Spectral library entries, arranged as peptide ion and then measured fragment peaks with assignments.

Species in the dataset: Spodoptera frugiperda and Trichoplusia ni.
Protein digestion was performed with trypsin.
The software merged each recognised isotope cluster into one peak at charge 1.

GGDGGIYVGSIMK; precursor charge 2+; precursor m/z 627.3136
m/z 127.05 I 2
m/z 129.10 I 4 y1-H2O
m/z 130.09 I 3 y1-NH3
m/z 136.08 I 5 immonium Y
m/z 147.11 I 7 y1
m/z 147.41 I 4
m/z 147.42 I 1
m/z 172.07 I 1
m/z 173.06 I 2 int(GD)
m/z 178.21 I 3
m/z 183.11 I 3
m/z 185.06 I 1
m/z 228.13 I 4 int(GGI)
m/z 230.08 I 19 b3
m/z 235.14 I 2
m/z 240.14 I 3 int(GSI-H2O)
m/z 241.09 I 2
m/z 242.08 I 4
m/z 258.14 I 2 int(GSI)
m/z 263.14 I 2
m/z 269.09 I 5 b4-H2O
m/z 278.15 I 13 y2
m/z 281.09 I 2
m/z 287.10 I 5 b4
m/z 298.11 I 1
m/z 298.14 I 3
m/z 326.11 I 10 b5-H2O
m/z 331.20 I 6
m/z 343.16 I 4 int(DGGI)
m/z 344.12 I 8 b5
m/z 354.18 I 2
m/z 355.16 I 6
m/z 382.17 I 1
m/z 384.15 I 2
m/z 389.18 I 6
m/z 391.24 I 6 y3
m/z 394.17 I 1
m/z 407.20 I 2
m/z 411.20 I 9
m/z 412.18 I 7
m/z 429.21 I 21 a6
m/z 439.19 I 7 b6-H2O
m/z 457.20 I 2 b6
m/z 462.16 I 1
m/z 478.27 I 6 y4
m/z 492.28 I 2
m/z 502.27 I 5
m/z 517.28 I 1 y5-H2O
m/z 520.28 I 1
m/z 535.29 I 38 y5
m/z 592.28 I 4
m/z 602.26 I 2 b7-H2O
m/z 605.31 I 1
m/z 634.36 I 30 y6
m/z 651.33 I 1
m/z 779.42 I 1
m/z 797.42 I 100 y7
m/z 878.42 I 2
m/z 910.51 I 17 y8
m/z 967.53 I 19 y9
m/z 974.37 I 1
m/z 1024.55 I 17 y10
m/z 1139.58 I 2 y11
m/z 1253.62 I 11 precursor
Conf.: secure

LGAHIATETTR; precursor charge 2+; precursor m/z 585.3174
m/z 124.43 I 3
m/z 129.43 I 5
m/z 137.90 I 4
m/z 152.14 I 4
m/z 168.54 I 4
m/z 178.23 I 20
m/z 181.11 I 5 int(AH-CO)
m/z 184.17 I 10
m/z 209.10 I 5 int(AH)
m/z 223.16 I 6
m/z 229.79 I 4
m/z 284.19 I 6
m/z 351.22 I 21 a4
m/z 379.21 I 39 b4
m/z 464.30 I 9 a5
m/z 485.28 I 5
m/z 492.30 I 6 b5
m/z 500.77 I 6
m/z 528.77 I 16 y10++
m/z 563.33 I 5 b6
m/z 607.31 I 20 y5
m/z 678.34 I 100 y6
m/z 791.43 I 63 y7
m/z 928.47 I 5
m/z 928.49 I 32 y8
m/z 1169.63 I 79 precursor
Conf.: secure

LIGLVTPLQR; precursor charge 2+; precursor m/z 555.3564
m/z 120.08 I 4
m/z 129.10 I 3
m/z 136.08 I 7
m/z 147.11 I 3
m/z 157.13 I 2
m/z 171.11 I 3 int(IG)
m/z 175.12 I 3 y1
m/z 178.23 I 10
m/z 180.99 I 2
m/z 195.10 I 2
m/z 199.18 I 38 a2
m/z 201.12 I 4 int(VT)
m/z 227.18 I 16 b2
m/z 261.19 I 2
m/z 284.20 I 18 b3
m/z 328.19 I 3
m/z 329.19 I 7
m/z 333.62 I 2
m/z 355.24 I 2
m/z 369.29 I 3
m/z 384.76 I 2
m/z 405.70 I 2
m/z 405.77 I 3
m/z 442.28 I 2 y8++
m/z 513.31 I 13 y4
m/z 582.60 I 3
m/z 614.36 I 25 y5
m/z 644.98 I 2
m/z 713.43 I 38 y6
m/z 826.53 I 3 y7
m/z 883.54 I 100 y8
Conf.: secure

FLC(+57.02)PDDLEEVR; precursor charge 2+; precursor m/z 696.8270
m/z 120.08 I 11 immonium F
m/z 127.09 I 2
m/z 129.10 I 2
m/z 133.03 I 1
m/z 133.04 I 22 immonium C(cam)
m/z 136.08 I 2
m/z 155.08 I 2
m/z 159.08 I 1
m/z 159.09 I 1
m/z 170.60 I 1
m/z 171.11 I 1
m/z 175.12 I 6 y1
m/z 178.24 I 4
m/z 180.10 I 1
m/z 199.11 I 2
m/z 200.78 I 1
m/z 211.18 I 2
m/z 213.09 I 1 int(PD)
m/z 216.10 I 1
m/z 216.13 I 4
m/z 226.08 I 1
m/z 233.17 I 19 a2
m/z 239.17 I 2
m/z 244.09 I 2
m/z 252.13 I 1
m/z 261.16 I 12 b2
m/z 270.14 I 5
m/z 274.19 I 5 y2
m/z 312.16 I 1
m/z 325.18 I 1
m/z 341.18 I 7
m/z 353.22 I 5
m/z 367.92 I 1
m/z 369.22 I 2
m/z 402.23 I 2
m/z 403.23 I 2 y3
m/z 421.19 I 6 b3
m/z 453.23 I 1
m/z 454.27 I 4
m/z 456.24 I 1
m/z 482.26 I 2
m/z 532.27 I 4 y4
m/z 557.75 I 5 y9-H2O++
m/z 645.36 I 11 y5
m/z 669.35 I 1
m/z 679.35 I 1
m/z 684.31 I 2
m/z 736.40 I 7
m/z 760.39 I 15 y6
m/z 764.40 I 2
m/z 821.41 I 2
m/z 856.46 I 2
m/z 857.45 I 1
m/z 875.41 I 10 y7
m/z 922.47 I 4
m/z 955.44 I 2 y8-NH3
m/z 972.46 I 100 y8
m/z 1132.50 I 44 y9
m/z 1138.53 I 5
Conf.: secure

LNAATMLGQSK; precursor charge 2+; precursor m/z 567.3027
m/z 120.08 I 3
m/z 129.10 I 14 y1-H2O
m/z 130.09 I 13 y1-NH3
m/z 136.08 I 8
m/z 147.11 I 17 y1
m/z 158.09 I 3 int(NA-CO)
m/z 183.11 I 22
m/z 186.09 I 10 int(NA)
m/z 200.14 I 12 a2
m/z 211.11 I 21 b2-NH3
m/z 218.15 I 8
m/z 228.13 I 73 b2
m/z 231.11 I 9
m/z 234.14 I 12 y2
m/z 254.15 I 11
m/z 257.12 I 6 int(NAA)
m/z 299.17 I 42 b3
m/z 320.69 I 3
m/z 325.19 I 25
m/z 340.16 I 2
m/z 345.18 I 3 y3-NH3
m/z 353.18 I 6 b4-NH3
m/z 362.20 I 4 y3
m/z 370.21 I 3 b4
m/z 416.29 I 3
m/z 419.22 I 38 y4
m/z 436.22 I 3
m/z 481.25 I 2
m/z 493.25 I 2
m/z 503.32 I 11
m/z 530.79 I 2
m/z 532.31 I 41 y5
m/z 549.78 I 3
m/z 558.30 I 3 precursor-H2O++
m/z 561.28 I 2
m/z 561.61 I 3
m/z 585.27 I 3 b6-NH3
m/z 598.77 I 8
m/z 611.26 I 4
m/z 628.79 I 2
m/z 633.26 I 11
m/z 639.25 I 11
m/z 641.27 I 2
m/z 663.35 I 40 y6
m/z 692.31 I 3
m/z 738.32 I 11
m/z 746.39 I 7 y7-H2O
m/z 747.37 I 2 y7-NH3
m/z 764.40 I 95 y7
m/z 776.86 I 3
m/z 798.46 I 3
m/z 817.42 I 10 y8-H2O
m/z 835.43 I 68 y8
m/z 888.47 I 9 y9-H2O
m/z 889.45 I 6 y9-NH3
m/z 906.47 I 100 y9
m/z 916.45 I 3
m/z 970.41 I 3
m/z 1020.51 I 31 y10
m/z 1031.48 I 3
m/z 1060.46 I 3
m/z 1197.51 I 6
m/z 1266.54 I 17
m/z 1283.55 I 24
Conf.: secure